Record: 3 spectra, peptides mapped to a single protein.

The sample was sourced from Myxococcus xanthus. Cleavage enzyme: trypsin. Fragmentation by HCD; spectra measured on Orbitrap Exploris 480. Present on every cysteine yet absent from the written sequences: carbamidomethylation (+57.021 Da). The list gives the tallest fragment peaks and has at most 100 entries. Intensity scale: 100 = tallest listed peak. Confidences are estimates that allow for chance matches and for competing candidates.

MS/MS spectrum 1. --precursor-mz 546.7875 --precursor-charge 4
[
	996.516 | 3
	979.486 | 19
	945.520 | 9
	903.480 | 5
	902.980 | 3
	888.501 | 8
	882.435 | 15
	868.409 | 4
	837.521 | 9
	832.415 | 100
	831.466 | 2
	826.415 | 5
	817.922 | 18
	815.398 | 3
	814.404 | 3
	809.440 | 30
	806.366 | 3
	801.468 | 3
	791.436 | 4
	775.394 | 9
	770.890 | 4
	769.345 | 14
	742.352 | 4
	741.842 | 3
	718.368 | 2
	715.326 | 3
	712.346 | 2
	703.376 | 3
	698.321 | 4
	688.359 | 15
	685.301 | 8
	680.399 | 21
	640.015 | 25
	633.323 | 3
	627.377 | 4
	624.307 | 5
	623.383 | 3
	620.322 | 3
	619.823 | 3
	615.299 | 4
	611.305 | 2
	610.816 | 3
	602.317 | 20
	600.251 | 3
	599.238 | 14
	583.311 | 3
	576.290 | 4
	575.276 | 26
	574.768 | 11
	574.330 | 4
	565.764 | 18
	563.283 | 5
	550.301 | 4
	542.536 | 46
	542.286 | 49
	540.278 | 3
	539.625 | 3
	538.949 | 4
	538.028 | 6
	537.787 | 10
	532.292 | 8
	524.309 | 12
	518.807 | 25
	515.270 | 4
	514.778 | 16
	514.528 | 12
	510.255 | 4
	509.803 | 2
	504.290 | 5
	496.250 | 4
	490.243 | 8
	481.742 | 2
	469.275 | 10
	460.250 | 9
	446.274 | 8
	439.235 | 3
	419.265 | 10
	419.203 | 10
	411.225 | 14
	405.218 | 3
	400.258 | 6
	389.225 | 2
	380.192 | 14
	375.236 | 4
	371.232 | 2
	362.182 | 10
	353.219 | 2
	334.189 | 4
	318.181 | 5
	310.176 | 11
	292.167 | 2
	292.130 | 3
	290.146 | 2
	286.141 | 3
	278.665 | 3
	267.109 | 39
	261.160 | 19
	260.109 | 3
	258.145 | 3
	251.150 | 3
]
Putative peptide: EHLGLPDRDDVKEGVITYK (prob. 99%)
Identified fragments: 251.150 is internal-HL; 258.145 is internal-KE; 267.109 is b2; 286.141 is internal-EGV; 292.167 is y2-H2O; 310.176 is y2; 362.182 is b3-H2O; 371.232 is internal-GVIT; 380.192 is b3; 405.218 is y7++; 411.225 is y3; 419.203 is b4-H2O; 469.275 is y8++; 509.803 is y9-H2O++; 514.528 is y18++++; 514.778 is y18++++ M+1; 518.807 is y9++; 524.309 is y4; 532.292 is b5-H2O; 542.286 is precursor-H2O++++; 542.536 is precursor-NH3++++; 550.301 is b5; 565.764 is b10-H2O++; 574.768 is b10++; 583.311 is y15+++; 602.317 is y16+++; 615.299 is b11-H2O++; 623.383 is y5; 624.307 is b11++; 640.015 is y17+++; 680.399 is y6; 688.359 is b12++; 703.376 is y12-NH3++; 791.436 is y7-H2O; 809.440 is y7; 817.922 is y14++; 902.980 is y16++; 903.480 is y16++ M+1
Looks chimeric with: LFGSIDAVDR, 2+, precursor 546.79. Ions: 261.160 is b2; 290.146 is y2; 318.181 is b3; 460.250 is y4; 575.276 is y5; 633.323 is b6; 775.394 is y7; 832.415 is y8; 979.486 is y9

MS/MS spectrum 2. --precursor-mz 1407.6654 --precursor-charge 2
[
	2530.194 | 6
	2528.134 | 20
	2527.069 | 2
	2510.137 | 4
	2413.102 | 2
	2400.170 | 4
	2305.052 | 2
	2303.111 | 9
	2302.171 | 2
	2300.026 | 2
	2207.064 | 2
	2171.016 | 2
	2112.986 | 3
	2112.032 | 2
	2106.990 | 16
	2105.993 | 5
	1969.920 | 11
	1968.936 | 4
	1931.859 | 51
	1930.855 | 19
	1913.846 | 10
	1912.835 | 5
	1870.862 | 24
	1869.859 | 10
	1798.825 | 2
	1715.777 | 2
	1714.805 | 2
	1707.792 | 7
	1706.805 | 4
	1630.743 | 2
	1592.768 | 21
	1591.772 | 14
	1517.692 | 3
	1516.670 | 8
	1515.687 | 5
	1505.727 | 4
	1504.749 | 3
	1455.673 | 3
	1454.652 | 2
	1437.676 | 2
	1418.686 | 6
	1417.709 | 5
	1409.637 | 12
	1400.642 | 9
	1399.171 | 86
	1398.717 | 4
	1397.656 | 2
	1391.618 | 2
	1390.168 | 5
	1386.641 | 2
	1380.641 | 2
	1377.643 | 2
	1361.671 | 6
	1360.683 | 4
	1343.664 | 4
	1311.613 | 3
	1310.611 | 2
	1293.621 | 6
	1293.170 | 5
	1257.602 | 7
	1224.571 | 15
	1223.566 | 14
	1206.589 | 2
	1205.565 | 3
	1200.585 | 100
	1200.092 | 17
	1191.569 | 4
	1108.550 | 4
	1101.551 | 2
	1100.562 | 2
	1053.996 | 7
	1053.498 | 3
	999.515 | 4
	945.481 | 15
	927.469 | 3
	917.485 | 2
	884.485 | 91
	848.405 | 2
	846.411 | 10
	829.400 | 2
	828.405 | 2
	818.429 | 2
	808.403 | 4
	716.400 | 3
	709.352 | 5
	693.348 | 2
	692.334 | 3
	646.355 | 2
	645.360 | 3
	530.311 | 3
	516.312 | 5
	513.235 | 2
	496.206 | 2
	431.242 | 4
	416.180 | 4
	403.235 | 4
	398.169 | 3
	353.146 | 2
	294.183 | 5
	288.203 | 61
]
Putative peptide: ETANPPVHVYDSSGPYTDPAAELDLR (prob. 99%)
Identified fragments: 288.203 is y2; 294.183 is internal-PPV; 398.169 is b4-H2O; 403.235 is y3; 416.180 is b4; 431.242 is internal-PPVH; 496.206 is b5-NH3; 513.235 is b5; 516.312 is y4; 530.311 is internal-PPVHV; 645.360 is y5; 692.334 is b7-NH3; 709.352 is b7; 716.400 is y6; 828.405 is b8-H2O; 829.400 is b8-NH3; 846.411 is b8; 884.485 is y8; 917.485 is a9; 927.469 is b9-H2O; 945.481 is b9; 999.515 is y9; 1053.498 is y19++; 1100.562 is y10; 1108.550 is b10; 1191.569 is y22-NH3++; 1200.092 is y22++; 1205.565 is b11-H2O; 1223.566 is b11; 1224.571 is b11 M+1; 1310.611 is b12; 1311.613 is b25-H2O++; 1343.664 is y12-NH3; 1360.683 is y12; 1380.641 is b13-NH3; 1397.656 is b13; 1399.171 is precursor-NH3++; 1417.709 is y13; 1454.652 is b14; 1504.749 is y14; 1591.772 is y15; 1592.768 is y15 M+1; 1706.805 is y16; 1714.805 is b16; 1798.825 is b17-NH3; 1869.859 is y17; 1912.835 is b18-H2O; 1913.846 is b18-NH3; 1930.855 is b18; 1968.936 is y18; 2105.993 is y19; 2510.137 is b24-NH3

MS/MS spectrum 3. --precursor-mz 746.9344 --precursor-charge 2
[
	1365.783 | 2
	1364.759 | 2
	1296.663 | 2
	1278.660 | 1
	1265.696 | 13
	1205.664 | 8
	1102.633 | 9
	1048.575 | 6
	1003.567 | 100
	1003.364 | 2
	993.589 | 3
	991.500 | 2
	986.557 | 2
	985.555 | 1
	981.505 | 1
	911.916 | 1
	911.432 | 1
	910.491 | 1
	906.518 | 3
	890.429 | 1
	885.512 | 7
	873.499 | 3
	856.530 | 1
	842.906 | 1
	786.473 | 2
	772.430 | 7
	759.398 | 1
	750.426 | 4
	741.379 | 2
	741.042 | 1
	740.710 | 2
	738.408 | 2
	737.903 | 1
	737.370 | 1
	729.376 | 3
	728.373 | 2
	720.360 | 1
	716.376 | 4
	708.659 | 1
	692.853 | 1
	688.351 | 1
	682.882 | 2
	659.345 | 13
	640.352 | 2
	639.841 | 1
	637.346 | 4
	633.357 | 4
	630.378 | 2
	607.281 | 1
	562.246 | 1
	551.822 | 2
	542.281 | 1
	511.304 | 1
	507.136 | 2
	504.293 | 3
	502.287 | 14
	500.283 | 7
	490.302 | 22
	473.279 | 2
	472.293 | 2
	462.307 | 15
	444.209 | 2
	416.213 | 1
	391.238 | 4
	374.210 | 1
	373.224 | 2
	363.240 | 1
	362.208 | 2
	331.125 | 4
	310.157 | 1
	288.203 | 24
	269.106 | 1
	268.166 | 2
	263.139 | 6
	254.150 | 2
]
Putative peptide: KVYVPGVLHPDLR (prob. 99%)
Identified fragments: 254.150 is internal-VPG; 263.139 is internal-VY; 288.203 is y2; 362.208 is internal-VYV; 363.240 is a3; 373.224 is b3-H2O; 374.210 is b3-NH3; 391.238 is b3; 462.307 is a4; 472.293 is b4-H2O; 473.279 is b4-NH3; 490.302 is b4; 500.283 is y4; 502.287 is y9++; 504.293 is internal-PGVLH; 551.822 is y10++; 633.357 is y11++; 637.346 is y5; 682.882 is y12++; 750.426 is y6; 856.530 is b8; 906.518 is y8; 985.555 is y9-H2O; 993.589 is b9; 1003.567 is y9; 1102.633 is y10; 1205.664 is b11; 1265.696 is y11; 1364.759 is y12

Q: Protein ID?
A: Phosphomethylpyrimidine synthase (thiC, Q1D4L3).

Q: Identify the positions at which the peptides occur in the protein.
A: KVYVPGVLHPDLR (28-40), ETANPPVHVYDSSGPYTDPAAELDLR (61-86), EHLGLPDRDDVKEGVITYK (492-510).

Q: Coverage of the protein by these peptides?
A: The protein has 624 residues and they cover 58 of them (9%).